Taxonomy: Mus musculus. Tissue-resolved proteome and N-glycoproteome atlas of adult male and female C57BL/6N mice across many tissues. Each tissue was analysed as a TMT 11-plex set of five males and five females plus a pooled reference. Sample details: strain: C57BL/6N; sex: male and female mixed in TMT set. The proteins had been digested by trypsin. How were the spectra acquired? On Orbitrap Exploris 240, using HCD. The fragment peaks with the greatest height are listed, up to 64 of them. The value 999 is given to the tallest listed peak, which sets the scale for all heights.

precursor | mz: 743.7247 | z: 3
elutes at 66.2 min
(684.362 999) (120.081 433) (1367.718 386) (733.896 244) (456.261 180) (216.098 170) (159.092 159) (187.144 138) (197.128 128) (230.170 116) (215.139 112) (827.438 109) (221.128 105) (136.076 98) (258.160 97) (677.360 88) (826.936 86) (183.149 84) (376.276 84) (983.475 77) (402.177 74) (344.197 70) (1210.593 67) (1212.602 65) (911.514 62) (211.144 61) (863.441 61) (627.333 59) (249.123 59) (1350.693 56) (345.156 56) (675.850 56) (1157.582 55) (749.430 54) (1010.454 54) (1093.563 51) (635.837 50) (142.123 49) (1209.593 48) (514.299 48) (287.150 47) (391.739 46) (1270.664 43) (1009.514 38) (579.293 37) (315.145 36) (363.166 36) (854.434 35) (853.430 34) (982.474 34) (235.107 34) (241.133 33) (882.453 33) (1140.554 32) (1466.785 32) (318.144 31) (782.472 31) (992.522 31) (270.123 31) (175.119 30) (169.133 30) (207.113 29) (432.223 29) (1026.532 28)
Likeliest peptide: ITFSQWVPLMDESYRK(tmt)
Probability correct: 99%
Mass error: +0.9 ppm
Explained intensity: 81%
Organism: Mus musculus
Neutral mass: 2228.152 Da
Order not fixed by the main ion series: I1-T2, F3-Q5, S13-R15
Assigned peaks: 684.362 y9++, 120.081 immonium F, 1367.718 y9, 733.896 y10++, 456.261 y5++, 216.098 int SQ, 159.092 immonium W, 187.144 a2, 197.128 b2-H2O, 230.170 cleaved tag, 215.139 b2, 827.438 y11++ 13C, 221.128 int TF-CO, 136.076 immonium Y, 826.936 y11++, 183.149 int PL-CO, 376.276 y1, 402.177 int SQW, 344.197 b3-H2O, 911.514 y5, 211.144 int PL, 249.123 int TF, 1350.693 y9-NH3, 345.156 int FSQ-H2O, 675.850 y9-NH3++, 1157.582 y7, 635.837 y8++, 287.150 int QW-CO, 391.739 y4++, 1270.664 y8, 1009.514 y6-NH3, 579.293 y7++, 315.145 int QW, 363.166 int FSQ, 235.107 int FS, 882.453 y12-NH3++, 1140.554 y7-NH3, 1466.785 y10, 782.472 y4, 207.113 int FS-CO, 1026.532 y6